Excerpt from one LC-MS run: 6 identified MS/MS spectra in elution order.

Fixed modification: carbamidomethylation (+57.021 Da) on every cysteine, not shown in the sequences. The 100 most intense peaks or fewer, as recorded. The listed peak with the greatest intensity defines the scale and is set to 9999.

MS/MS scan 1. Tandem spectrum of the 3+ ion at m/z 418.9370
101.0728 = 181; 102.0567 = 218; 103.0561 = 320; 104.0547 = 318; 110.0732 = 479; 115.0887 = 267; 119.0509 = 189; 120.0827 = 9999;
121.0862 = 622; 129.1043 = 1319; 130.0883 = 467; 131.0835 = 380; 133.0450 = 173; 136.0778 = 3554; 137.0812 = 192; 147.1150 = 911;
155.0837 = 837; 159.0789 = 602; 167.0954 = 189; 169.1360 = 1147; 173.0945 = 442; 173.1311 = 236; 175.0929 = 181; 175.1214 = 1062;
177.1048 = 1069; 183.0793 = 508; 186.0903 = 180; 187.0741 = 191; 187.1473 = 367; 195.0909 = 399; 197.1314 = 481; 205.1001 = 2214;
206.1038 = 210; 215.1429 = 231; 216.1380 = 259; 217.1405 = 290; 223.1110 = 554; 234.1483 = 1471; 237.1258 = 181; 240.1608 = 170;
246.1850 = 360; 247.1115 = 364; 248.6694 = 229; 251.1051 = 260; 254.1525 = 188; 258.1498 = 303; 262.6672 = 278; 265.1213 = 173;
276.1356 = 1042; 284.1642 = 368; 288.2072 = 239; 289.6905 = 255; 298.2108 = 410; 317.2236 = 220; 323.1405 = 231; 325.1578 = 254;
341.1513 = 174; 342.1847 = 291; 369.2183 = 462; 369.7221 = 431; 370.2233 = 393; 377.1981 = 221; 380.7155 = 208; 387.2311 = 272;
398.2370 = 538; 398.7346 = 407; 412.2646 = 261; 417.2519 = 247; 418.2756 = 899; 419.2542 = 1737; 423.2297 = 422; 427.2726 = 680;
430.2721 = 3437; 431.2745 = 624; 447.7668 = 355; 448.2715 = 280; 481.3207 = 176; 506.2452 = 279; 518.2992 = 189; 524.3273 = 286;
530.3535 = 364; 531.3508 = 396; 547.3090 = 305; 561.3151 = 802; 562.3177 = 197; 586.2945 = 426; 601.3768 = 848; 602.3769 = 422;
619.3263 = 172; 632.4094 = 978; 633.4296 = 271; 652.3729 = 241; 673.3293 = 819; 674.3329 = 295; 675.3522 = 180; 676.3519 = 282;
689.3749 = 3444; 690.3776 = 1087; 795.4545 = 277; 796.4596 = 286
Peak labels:
y1 147.1150
y2 246.1850
y3 317.2236
y6 632.4094
b4 427.2726
b5 524.3273
b5^2 262.6672
y1-H2O 129.1043
y1-NH3 130.0883
b5-NH3^2 254.1525
immonium Q 101.0728
Candidate sequences: {"LKGQPVTITAVK": "90%"}
PTMs: none

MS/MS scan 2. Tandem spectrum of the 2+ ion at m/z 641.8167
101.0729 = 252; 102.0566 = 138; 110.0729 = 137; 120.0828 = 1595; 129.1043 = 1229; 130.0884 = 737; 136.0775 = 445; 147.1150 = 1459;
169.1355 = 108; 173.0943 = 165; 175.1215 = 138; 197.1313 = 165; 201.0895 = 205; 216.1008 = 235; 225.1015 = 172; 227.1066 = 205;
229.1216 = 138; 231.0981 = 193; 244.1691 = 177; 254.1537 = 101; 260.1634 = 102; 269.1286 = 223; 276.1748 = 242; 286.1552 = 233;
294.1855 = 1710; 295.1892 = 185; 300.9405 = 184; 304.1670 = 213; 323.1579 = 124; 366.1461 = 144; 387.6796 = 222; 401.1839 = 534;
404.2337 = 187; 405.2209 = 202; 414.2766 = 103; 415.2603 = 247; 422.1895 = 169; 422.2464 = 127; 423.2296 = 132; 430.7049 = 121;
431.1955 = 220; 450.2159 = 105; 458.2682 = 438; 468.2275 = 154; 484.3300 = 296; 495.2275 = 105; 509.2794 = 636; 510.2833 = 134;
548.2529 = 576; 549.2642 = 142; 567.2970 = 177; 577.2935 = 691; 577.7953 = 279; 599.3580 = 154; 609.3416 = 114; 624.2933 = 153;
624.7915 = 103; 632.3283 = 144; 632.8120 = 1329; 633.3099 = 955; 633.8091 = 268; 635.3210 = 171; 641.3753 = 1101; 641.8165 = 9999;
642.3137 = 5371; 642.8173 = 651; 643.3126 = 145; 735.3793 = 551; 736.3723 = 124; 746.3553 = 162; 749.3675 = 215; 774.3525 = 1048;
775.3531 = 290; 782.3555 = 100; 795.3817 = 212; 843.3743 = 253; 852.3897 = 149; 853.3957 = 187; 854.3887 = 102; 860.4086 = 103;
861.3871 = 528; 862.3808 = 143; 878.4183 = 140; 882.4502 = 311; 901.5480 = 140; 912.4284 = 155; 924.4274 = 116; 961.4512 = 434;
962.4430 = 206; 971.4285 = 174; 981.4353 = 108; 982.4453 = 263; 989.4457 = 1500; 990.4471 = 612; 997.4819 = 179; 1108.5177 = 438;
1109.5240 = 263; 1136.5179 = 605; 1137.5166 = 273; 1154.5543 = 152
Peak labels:
y1 147.1150
y2 294.1855
y3 422.2464
y4 509.2794
y6 735.3793
y7 882.4502
y8 997.4819
y9^2 577.2935
b2 286.1552
b3 401.1839
b4 548.2529
b5^2 323.1579
b6 774.3525
b6^2 387.6796
b7 861.3871
b7^2 431.1955
b8 989.4457
b8^2 495.2275
b9 1136.5179
y1-H2O 129.1043
y1-NH3 130.0884
y2-H2O 276.1748
y3-H2O 404.2337
y3-NH3 405.2209
b2-NH3 269.1286
b7-H2O 843.3743
b7-H2O^2 422.1895
b8-H2O 971.4285
a1 102.0566
a6 746.3553
a8 961.4512
a9 1108.5177
prec-H2O^2 632.8120
prec^2 641.8165
int(SQ) 216.1008
int(PE) 227.1066
immonium Q 101.0729
immonium F 120.0828
y2+i 295.1892
y4+i 510.2833
y9^2+i 577.7953
prec-H2O^2+i 633.3099
prec-H2O^2+2i 633.8091
prec^2+i 642.3137
prec^2+2i 642.8173
b6+i 775.3531
b8+i 990.4471
a9+i 1109.5240
b9+i 1137.5166
Candidate sequences: {"ERDFPESQFK": "99%"}
PTMs: none

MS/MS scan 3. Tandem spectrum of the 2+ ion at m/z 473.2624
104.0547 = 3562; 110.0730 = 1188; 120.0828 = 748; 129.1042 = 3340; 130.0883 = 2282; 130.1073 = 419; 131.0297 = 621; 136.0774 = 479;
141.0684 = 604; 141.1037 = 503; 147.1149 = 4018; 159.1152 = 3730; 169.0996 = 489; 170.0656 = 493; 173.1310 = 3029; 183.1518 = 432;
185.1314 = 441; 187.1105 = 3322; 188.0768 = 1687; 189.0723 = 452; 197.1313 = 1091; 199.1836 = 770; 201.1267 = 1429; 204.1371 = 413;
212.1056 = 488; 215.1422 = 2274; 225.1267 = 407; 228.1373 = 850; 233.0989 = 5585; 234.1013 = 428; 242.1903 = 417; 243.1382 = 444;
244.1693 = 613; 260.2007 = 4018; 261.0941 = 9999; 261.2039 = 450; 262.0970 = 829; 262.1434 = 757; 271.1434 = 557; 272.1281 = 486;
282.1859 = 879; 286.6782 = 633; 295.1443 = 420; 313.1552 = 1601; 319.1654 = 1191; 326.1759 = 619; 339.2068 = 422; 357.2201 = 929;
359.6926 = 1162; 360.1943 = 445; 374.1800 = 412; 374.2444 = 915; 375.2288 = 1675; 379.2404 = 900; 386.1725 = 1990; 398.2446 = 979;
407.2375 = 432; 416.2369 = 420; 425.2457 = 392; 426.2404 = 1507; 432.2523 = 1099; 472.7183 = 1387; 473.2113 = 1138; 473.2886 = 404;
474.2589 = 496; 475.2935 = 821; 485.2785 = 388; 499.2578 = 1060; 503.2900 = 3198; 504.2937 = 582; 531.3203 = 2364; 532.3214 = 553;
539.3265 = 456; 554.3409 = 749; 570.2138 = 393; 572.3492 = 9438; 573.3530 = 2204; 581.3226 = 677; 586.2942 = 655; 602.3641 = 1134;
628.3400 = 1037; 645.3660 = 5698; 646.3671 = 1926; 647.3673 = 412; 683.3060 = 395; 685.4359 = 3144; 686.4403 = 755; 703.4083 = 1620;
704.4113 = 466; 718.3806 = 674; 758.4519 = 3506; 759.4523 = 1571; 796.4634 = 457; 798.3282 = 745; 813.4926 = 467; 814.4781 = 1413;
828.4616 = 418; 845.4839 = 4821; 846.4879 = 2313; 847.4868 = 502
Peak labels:
y1 147.1149
y2 260.2007
y3 374.2444
y4 475.2935
y5 572.3492
y5^2 286.6782
y6 685.4359
y7 814.4781
b2 261.0941
b3 374.1800
y1-H2O 129.1042
y1-NH3 130.0883
y2-H2O 242.1903
y3-NH3 357.2201
y5-H2O 554.3409
y7-H2O 796.4634
a2 233.0989
int(PTN-H2O) 295.1443
int(PTN) 313.1552
int(IPTN) 426.2404
immonium M 104.0547
y1-H2O+i 130.1073
a2+i 234.1013
y2+i 261.2039
b2+i 262.0970
y5+i 573.3530
y6+i 686.4403
Candidate sequences: {"MEIPTNLK": "99%"}
PTMs: none

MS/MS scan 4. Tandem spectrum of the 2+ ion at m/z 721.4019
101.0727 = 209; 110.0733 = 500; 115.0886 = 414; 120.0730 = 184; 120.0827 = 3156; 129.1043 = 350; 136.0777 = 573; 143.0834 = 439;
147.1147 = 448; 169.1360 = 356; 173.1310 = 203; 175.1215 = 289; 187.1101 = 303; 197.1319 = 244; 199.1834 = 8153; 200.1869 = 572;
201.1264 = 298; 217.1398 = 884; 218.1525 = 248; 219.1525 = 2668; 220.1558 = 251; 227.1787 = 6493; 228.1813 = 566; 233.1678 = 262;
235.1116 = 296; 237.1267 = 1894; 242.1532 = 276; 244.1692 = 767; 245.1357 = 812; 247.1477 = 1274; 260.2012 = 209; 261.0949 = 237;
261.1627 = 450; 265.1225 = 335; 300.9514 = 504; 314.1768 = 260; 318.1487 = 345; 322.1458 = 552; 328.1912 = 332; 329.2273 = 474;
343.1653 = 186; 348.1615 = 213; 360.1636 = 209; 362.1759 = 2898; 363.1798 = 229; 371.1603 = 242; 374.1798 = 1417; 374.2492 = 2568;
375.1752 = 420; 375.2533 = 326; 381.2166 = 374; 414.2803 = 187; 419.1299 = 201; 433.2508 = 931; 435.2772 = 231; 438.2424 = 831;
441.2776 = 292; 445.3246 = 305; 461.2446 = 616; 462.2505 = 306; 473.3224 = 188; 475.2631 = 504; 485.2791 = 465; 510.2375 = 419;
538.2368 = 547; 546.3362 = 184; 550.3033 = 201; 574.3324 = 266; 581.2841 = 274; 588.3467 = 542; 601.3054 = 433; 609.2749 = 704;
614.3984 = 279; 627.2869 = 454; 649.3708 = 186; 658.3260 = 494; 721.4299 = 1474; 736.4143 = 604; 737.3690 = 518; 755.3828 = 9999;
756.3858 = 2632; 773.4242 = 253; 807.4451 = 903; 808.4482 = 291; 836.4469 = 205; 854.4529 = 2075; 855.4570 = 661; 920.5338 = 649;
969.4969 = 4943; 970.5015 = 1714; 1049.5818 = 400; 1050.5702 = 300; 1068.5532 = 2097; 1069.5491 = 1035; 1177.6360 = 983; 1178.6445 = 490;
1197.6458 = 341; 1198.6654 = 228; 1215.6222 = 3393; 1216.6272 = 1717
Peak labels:
y1 147.1147
y2 218.1525
y3 381.2166
y4 438.2424
y5 601.3054
y6 658.3260
y7 755.3828
y8 854.4529
y10 1068.5532
y11 1215.6222
b2 227.1787
b3 374.2492
b4 473.3224
b5 588.3467
y1-H2O 129.1043
y2-NH3 201.1264
a2 199.1834
a4 445.3246
int(VP-CO) 169.1360
int(VP) 197.1319
int(FV-CO) 219.1525
int(IF-CO) 233.1678
int(YA) 235.1116
int(FV) 247.1477
int(IF) 261.1627
int(VDV) 314.1768
int(PGY) 318.1487
int(FVD) 362.1759
int(FVDV) 461.2446
int(IFVD) 475.2631
int(PGYGY) 538.2368
int(PGYGYA) 609.2749
immonium F 120.0827
immonium Y 136.0777
a2+i 200.1869
int(FV-CO)+i 220.1558
b2+i 228.1813
int(FVD)+i 363.1798
b3+i 375.2533
int(FVDV)+i 462.2505
y7+i 756.3858
y8+i 855.4570
y10+i 1069.5491
y11+i 1216.6272
Candidate sequences: {"LIFVDVPGYGYAK": "99%"}
PTMs: none

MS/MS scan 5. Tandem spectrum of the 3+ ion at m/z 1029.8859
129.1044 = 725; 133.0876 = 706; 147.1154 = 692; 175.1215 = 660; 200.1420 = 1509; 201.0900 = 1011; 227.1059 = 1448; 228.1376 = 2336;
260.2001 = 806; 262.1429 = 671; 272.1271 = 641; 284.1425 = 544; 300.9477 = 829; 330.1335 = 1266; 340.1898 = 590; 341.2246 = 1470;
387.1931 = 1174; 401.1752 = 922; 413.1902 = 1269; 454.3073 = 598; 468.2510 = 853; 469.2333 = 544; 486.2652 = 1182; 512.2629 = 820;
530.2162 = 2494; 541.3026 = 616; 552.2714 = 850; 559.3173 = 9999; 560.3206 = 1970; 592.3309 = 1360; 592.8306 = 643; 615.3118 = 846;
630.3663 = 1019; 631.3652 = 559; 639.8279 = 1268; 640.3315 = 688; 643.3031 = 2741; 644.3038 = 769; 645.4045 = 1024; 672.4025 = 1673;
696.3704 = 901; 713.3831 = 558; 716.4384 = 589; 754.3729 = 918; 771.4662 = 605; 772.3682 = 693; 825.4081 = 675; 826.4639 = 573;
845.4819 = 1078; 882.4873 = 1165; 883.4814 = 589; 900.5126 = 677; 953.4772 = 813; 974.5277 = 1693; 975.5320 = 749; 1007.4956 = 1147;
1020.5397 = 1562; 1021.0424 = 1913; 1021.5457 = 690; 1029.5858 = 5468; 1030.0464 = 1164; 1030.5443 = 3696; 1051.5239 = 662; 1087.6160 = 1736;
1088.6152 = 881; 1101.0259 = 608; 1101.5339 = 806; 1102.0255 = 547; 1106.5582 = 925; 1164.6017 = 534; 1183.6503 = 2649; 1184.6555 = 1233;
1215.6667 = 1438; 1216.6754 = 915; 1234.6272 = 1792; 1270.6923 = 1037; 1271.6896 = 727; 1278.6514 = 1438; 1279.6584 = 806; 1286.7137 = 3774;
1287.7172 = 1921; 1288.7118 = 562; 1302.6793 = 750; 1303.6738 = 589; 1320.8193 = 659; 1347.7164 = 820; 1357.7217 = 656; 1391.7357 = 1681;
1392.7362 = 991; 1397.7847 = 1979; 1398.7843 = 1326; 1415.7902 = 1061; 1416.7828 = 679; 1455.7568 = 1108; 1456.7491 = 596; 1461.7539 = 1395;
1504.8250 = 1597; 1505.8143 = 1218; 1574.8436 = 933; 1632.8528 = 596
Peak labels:
y1 147.1154
y2 262.1429
y5 559.3173
y6 672.4025
y7 771.4662
y8 900.5126
y10 1183.6503
y10^2 592.3309
y11 1270.6923
y13 1455.7568
b2 228.1376
b3 341.2246
b4 454.3073
b11 1278.6514
b11^2 639.8279
b12 1391.7357
b12^2 696.3704
b13 1504.8250
y1-H2O 129.1044
y5-H2O 541.3026
a2 200.1420
int(PWE) 413.1902
y5+i 560.3206
y10^2+i 592.8306
b11^2+i 640.3315
y10+i 1184.6555
y11+i 1271.6896
b11+i 1279.6584
b12+i 1392.7362
y13+i 1456.7491
Candidate sequences: {"NIIIVQHTDEDLIQGQSPWEVIPSLDK": "99%"}
PTMs: none
Likely also present: SLDAVINIQVDQSLLM[Oxidation]ER [z=2] - y1 175.1215, b4 387.1931, b5 486.2652, y8 1007.4956, y9 1106.5582, y10 1234.6272, y11 1347.7164, y12 1461.7539, y13 1574.8436

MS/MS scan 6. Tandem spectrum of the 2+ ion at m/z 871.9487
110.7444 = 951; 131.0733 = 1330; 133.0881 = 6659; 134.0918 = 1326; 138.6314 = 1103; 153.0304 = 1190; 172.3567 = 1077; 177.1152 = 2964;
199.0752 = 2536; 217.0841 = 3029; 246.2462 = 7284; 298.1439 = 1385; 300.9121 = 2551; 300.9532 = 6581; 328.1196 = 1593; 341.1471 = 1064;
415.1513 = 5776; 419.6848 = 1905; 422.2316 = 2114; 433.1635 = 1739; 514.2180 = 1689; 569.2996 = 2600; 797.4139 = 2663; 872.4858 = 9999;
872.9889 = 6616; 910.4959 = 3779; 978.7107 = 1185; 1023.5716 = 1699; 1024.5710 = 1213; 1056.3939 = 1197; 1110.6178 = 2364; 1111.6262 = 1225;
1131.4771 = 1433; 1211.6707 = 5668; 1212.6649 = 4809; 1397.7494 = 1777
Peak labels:
y4 422.2316
y5 569.2996
y7 797.4139
y8 910.4959
y9 1023.5716
y10 1110.6178
y11 1211.6707
y13 1397.7494
b2 217.0841
b4 433.1635
b2-H2O 199.0752
b3-H2O 328.1196
b4-H2O 415.1513
b5-H2O 514.2180
y9+i 1024.5710
y10+i 1111.6262
y11+i 1212.6649
Candidate sequences: {"DTESVTSLLDIFTSSK": "99%"}
PTMs: none

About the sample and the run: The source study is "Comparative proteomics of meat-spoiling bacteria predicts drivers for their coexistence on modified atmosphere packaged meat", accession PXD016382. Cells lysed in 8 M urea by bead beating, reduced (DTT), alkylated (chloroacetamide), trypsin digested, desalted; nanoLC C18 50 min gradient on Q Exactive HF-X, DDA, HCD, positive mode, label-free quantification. Experimental condition: material: bacterial cells; medium: meat simulation medium; time: exponential growth phase. The peptides come from proteins digested with trypsin. Acquisition: HCD on Q Exactive HF-X.